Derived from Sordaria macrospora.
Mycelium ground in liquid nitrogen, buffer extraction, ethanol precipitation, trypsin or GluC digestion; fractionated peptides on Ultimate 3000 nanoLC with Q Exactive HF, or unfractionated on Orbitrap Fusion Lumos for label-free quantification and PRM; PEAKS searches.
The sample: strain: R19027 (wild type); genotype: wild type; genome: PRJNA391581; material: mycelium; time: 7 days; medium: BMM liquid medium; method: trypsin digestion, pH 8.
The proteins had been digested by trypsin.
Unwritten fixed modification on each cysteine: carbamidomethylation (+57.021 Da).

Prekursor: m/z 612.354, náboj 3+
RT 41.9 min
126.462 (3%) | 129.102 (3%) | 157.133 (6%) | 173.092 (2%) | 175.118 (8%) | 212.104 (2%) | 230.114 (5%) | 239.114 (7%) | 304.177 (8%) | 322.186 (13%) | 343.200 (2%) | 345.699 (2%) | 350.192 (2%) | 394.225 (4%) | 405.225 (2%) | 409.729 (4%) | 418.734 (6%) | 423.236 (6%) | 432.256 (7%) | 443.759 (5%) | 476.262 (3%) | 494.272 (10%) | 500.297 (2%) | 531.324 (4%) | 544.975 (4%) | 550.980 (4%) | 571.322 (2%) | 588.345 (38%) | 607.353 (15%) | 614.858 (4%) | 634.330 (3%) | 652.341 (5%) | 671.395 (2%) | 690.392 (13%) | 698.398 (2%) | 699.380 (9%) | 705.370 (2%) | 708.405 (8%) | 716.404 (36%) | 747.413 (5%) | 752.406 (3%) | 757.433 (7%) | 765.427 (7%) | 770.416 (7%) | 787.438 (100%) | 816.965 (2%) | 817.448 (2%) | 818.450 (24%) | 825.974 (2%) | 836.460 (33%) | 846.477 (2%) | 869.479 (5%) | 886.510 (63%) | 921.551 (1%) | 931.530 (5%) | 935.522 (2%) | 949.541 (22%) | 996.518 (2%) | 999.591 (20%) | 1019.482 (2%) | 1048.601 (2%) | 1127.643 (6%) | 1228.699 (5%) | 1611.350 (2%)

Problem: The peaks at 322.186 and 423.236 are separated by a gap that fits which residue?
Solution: The distance between the peaks is 101.050, which fits the residue mass of threonine (T), 101.048.

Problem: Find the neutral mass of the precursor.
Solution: The neutral mass is 1834.040 Da, from (m/z − 1.00728) × 3.

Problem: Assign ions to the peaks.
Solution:
y1 +R: 175.118
y3 +KE: 432.256
y4 +V: 531.324
y5 +G: 588.345
y6 +Q: 716.404
y7 +A: 787.438
y7^2: 394.225
y8 +V: 886.510
y8^2: 443.759
y9 +I: 999.591
y9^2: 500.297
y10 +Q: 1127.643
y11 +T: 1228.699
y11^2: 614.858
y12^2 +L: 671.395
y14^2 +TA: 757.433
y15^2 +H: 825.974
y15^3: 550.980
b3 +ALH: 322.186
b4 +T: 423.236
b5 +A: 494.272
b6 +L: 607.353
b6^2: 304.177
b7 +T: 708.405
b8 +Q: 836.460
b8^2: 418.734
b9 +I: 949.541
b10 +V: 1048.601
y5-NH3: 571.322
y6-H2O: 698.398
y6-NH3: 699.380
y6-NH3^2: 350.192
y7-NH3: 770.416
y8-NH3: 869.479
y15-H2O^2: 816.965
y15-NH3^2: 817.448
b4-H2O: 405.225
b5-H2O: 476.262
b7-H2O: 690.392
b7-H2O^2: 345.699
b8-H2O: 818.450
b8-H2O^2: 409.729
b9-H2O: 931.530
a2: 157.133
a9: 921.551
internal TA: 173.092
internal TQ-H2O: 212.104
internal TQ: 230.114
internal HT: 239.114

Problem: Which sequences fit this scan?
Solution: ALHTALTQIVAQGVKER
Est. probability: 99%